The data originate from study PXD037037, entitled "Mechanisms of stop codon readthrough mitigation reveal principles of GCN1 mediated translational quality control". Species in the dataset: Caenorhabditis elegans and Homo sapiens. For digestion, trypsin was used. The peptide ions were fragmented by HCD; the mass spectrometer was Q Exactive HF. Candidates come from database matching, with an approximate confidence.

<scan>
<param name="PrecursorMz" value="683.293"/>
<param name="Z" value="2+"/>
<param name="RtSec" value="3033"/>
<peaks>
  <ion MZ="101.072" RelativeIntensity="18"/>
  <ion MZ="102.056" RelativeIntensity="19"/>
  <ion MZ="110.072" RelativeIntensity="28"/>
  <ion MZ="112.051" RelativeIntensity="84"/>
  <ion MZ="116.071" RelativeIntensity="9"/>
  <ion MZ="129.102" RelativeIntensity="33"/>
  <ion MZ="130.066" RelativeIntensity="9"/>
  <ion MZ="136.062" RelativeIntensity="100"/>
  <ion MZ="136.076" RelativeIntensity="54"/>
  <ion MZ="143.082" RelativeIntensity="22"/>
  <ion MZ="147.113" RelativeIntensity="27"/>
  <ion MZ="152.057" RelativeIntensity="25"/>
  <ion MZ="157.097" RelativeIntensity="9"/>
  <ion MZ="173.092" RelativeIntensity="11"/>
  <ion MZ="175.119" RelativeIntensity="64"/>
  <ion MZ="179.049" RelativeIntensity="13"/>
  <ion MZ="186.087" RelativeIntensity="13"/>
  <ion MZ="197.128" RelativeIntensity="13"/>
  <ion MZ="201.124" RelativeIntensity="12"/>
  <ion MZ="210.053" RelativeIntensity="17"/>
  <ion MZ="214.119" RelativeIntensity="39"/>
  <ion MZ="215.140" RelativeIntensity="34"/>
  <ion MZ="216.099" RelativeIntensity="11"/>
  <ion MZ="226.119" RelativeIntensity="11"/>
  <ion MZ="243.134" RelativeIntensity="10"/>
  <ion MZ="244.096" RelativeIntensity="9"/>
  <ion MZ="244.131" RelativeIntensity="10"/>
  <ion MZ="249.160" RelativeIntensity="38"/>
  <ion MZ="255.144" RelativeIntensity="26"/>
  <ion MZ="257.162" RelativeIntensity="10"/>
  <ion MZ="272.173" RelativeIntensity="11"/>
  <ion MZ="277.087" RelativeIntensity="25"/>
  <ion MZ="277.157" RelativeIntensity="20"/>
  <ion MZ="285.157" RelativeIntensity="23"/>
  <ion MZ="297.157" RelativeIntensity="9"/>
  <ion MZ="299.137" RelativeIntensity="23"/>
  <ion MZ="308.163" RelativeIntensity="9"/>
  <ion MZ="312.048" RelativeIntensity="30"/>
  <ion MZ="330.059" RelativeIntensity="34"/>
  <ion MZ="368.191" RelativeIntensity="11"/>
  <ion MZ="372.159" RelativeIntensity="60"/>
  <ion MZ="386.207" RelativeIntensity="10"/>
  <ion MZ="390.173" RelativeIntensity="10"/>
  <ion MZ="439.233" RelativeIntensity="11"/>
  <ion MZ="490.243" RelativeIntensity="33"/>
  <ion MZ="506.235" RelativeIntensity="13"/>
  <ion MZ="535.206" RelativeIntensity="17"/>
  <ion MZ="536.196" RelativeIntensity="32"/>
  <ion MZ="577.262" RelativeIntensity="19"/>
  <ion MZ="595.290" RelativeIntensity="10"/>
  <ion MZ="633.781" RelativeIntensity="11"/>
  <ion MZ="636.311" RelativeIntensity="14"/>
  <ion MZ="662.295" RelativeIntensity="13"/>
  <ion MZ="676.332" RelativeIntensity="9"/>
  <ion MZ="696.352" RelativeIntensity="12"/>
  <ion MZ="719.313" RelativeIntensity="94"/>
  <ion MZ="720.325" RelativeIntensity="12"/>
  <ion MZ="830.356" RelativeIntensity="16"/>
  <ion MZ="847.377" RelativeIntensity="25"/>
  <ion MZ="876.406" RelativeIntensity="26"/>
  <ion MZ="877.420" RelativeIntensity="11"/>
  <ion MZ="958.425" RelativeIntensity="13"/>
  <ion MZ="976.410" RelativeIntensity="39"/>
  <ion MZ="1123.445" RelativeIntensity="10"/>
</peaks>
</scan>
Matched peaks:
y1	175.12
y3	490.24
y5	662.30
y6	719.31
y7	847.38
y8	976.41
y9	1123.45
b2	243.13
b3	390.17
y7-NH3	830.36
b3-H2O	372.16
a1	102.06
a2	215.14
immonium Q	101.07
Assignment: ELM(+15.99)EQGGDWER
Estimated probability: 99%
Alternative assignments: -
Formula: C56H84N16O22S
Theoretical neutral mass: 1364.5667 Da
Matched intensity: 30%
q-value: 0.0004
Protein: 26S proteasome non-ATPase regulatory subunit 6 (rpn-7, Q20585)
Order taken from the database: E1-L2, G7-D8, W9-E10